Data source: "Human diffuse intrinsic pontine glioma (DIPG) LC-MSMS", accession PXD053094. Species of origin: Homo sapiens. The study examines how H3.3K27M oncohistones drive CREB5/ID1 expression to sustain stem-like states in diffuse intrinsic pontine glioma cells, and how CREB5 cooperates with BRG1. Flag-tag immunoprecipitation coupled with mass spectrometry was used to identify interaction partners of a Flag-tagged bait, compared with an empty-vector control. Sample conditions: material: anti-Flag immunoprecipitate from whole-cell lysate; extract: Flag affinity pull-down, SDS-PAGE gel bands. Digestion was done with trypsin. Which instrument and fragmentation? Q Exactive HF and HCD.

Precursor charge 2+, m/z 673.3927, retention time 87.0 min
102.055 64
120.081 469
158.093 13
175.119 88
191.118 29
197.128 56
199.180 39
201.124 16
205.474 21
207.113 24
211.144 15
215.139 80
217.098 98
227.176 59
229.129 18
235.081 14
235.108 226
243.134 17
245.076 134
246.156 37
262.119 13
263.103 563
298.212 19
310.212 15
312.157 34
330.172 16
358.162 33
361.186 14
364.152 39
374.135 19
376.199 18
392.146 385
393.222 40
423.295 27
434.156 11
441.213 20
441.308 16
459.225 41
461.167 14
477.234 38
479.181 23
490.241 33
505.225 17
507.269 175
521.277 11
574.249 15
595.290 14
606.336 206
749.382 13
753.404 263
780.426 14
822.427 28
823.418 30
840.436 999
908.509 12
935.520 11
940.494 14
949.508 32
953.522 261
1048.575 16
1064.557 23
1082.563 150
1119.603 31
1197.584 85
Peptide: unidentified
Observed mass: 1344.771 Da